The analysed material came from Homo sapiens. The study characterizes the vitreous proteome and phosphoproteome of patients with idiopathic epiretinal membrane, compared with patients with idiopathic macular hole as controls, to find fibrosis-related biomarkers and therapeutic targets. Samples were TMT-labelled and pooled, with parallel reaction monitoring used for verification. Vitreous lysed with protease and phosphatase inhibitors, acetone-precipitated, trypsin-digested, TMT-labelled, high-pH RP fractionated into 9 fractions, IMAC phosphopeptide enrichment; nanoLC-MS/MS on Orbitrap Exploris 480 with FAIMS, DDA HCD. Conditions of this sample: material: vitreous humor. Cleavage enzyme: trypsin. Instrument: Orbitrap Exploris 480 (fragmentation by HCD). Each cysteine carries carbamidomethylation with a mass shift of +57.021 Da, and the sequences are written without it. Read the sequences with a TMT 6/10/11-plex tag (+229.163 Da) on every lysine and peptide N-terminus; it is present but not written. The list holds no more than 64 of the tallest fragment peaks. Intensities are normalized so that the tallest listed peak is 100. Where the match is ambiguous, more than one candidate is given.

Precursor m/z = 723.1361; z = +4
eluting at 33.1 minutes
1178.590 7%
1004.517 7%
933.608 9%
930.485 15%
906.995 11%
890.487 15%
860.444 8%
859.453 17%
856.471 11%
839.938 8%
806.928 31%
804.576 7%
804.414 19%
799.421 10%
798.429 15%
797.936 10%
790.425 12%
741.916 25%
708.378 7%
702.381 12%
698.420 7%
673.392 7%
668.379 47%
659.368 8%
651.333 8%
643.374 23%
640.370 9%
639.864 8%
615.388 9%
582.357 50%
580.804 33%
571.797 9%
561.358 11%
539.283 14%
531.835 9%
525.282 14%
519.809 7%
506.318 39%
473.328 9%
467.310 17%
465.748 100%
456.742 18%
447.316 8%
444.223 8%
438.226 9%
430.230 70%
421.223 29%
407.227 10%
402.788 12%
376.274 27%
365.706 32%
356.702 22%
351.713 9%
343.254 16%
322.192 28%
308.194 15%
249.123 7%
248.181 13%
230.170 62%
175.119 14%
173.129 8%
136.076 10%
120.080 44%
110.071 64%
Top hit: not identified
Measured neutral mass: 2888.515 Da